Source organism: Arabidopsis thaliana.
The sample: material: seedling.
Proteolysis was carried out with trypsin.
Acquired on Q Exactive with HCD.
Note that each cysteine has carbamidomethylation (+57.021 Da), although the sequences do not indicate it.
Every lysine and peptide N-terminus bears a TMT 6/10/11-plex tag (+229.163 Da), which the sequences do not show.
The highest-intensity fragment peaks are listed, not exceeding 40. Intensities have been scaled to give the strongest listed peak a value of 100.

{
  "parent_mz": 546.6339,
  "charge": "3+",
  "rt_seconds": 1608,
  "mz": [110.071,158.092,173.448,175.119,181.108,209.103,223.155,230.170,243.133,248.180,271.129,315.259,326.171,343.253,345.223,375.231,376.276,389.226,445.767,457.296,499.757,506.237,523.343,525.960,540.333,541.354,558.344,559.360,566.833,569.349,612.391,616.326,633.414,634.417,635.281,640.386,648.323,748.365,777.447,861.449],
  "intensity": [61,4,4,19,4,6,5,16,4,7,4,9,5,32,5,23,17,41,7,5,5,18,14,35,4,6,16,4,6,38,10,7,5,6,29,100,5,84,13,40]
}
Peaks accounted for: y(1) +R (175.119), y(4) +MAE (506.237), y(5) +E (635.281), y(6) +L (748.365), y(7) +I (861.449), y(8)²⁺ +H (499.757), y(11)²⁺ +PEA (648.323), b(1) +I (343.253), b(3) +PE (569.349), b(4) +A (640.386), b(5) +H (777.447), b(5)²⁺ (389.226), b(6)²⁺ +I (445.767), b(8)²⁺ +LE (566.833), y(1)-NH3 (158.092), a(1) (315.259), a(3) (541.354), a(4) (612.391), int(AH-CO) (181.108), int(AH) (209.103), int(LE) (243.133), Imm-H (110.071), tag ion (230.170)
Proposed peptides: {"IPEAHILEMAER": 0.99}
PTMs: only the fixed ones
Molecular formula: C69[13C]4H121N18[15N]O21S
Theoretical neutral mass: 1636.8810 Da
Precursor error: -0.7 ppm
Cleavages seen: 8 of 11
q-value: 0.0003
Neutral mass: 1636.880 Da
Order not fixed by the main ion series: P2-E3, M9-E11